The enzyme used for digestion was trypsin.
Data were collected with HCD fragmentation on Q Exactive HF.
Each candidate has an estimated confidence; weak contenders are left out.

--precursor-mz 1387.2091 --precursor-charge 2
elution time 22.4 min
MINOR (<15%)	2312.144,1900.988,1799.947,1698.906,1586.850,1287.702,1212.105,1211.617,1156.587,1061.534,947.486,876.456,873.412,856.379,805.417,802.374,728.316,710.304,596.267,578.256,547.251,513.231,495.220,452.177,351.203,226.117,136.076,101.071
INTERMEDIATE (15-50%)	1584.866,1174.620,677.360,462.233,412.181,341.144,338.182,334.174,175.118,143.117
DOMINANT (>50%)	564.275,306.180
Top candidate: [Carbamidomethyl]-LYQPQDATTNPSLILNAAQIPEYR
Conf.: 65%
Observed mass: 2772.404 Da
Interpreted peaks:
101.071	immonium Q
136.076	immonium Y
143.117	a1
175.118	y1
226.117	internal QP
306.180	a2
334.174	b2
338.182	y2
341.144	internal PQD
412.181	internal PQDA
462.233	b3
513.231	internal PQDAT
547.251	y4-NH3
564.275	y4
677.360	y5
802.374	b6
805.417	y6
856.379	b7-NH3
873.412	b7
876.456	y7
947.486	y8
1061.534	y9
1156.587	y21++
1174.620	y10
1211.617	y22-H2O++
1212.105	y22-NH3++
1287.702	y11
1584.866	y14
1698.906	y15
1799.947	y16
1900.988	y17